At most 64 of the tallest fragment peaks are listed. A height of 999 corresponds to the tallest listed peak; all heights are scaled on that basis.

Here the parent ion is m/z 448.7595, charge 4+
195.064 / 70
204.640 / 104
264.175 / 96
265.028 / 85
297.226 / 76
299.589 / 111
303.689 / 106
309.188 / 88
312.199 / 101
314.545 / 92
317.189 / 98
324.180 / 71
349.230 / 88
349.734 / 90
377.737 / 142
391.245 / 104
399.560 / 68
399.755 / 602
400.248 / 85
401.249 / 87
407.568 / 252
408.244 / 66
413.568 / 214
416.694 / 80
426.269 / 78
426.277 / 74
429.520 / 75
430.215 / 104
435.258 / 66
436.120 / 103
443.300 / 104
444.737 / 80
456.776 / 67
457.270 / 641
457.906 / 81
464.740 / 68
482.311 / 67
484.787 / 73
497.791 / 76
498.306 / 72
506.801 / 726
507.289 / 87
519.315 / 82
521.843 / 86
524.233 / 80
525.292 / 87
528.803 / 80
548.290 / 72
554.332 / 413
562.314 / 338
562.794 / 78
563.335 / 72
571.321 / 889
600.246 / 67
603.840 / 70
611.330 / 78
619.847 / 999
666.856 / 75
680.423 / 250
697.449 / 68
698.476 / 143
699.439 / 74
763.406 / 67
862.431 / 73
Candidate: PKVTQPEVDTPLGRVR 90%
Mods: none | Molecular formula: C78H134N24O24 | Theoretical neutral mass: 1791.0003 Da | Explained intensity: 59% | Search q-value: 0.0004 | From protein: Carboxylesterase 3A (Ces3a, Q63880) | Position in protein: 32-47 | Precursor neutral mass: 1791.009 Da
Ion assignments: 697.449: y6 | 349.230: y6 2+ | 399.755: y7 2+ | 457.270: y8 2+ | 506.801: y9 2+ | 571.321: y10 2+ | 619.847: y11 2+ | 413.568: y11 3+ | 426.269: b4 | 554.332: b5 | 548.290: b10 2+ | 680.423: y6-NH3 | 497.791: y9-H2O 2+ | 562.314: y10-H2O 2+ | 611.330: y11-NH3 2+ | 317.189: b6-H2O 2+ | 763.406: b7-NH3 | 297.226: a3

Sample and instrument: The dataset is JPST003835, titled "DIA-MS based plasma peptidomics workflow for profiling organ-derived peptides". Sample source (organism): Mus musculus. Conditions of this sample: material: liver; extract: endogenous peptide extract. No protease digestion was performed before the peptides were measured. MS/MS acquired on timsTOF HT.